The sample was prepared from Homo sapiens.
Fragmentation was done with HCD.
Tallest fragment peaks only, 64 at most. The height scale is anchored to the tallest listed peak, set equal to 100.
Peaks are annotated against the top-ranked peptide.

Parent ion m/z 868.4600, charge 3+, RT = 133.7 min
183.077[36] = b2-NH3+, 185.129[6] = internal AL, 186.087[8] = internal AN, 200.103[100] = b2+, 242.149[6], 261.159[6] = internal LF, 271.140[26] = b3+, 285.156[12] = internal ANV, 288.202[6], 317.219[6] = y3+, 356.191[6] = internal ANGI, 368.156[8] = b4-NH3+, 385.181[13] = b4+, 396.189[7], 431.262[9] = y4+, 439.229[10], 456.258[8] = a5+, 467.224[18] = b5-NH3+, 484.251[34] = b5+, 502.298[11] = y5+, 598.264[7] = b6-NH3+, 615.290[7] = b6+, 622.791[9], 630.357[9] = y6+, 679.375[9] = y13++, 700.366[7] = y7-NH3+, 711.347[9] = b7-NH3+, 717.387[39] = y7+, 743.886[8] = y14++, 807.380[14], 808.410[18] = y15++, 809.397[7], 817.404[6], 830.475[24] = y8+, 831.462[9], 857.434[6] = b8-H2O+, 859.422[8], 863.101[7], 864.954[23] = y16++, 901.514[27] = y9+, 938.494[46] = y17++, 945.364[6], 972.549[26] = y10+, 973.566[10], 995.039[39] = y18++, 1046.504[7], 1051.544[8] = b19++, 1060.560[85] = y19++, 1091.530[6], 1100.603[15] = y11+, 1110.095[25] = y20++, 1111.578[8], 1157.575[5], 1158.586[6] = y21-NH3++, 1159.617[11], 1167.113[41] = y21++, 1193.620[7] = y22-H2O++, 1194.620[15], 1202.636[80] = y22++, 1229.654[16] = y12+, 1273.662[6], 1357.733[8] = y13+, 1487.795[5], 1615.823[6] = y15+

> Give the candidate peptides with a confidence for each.
AQANVMLFLEEKEQAALSQANGIK, almost certain, 99%

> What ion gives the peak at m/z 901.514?
The m/z 901.514 peak is y9+, meaning the last 9 residues (ALSQANGIK), charge 1+.

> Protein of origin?
Tripartite motif-containing protein 16-like protein (TRIM16L, Q309B1), residues 13 to 36; number of other genes with the same peptide: 1.

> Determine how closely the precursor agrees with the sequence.
The calculated m/z equals 868.4548; accordingly, the error equals +6.0 ppm.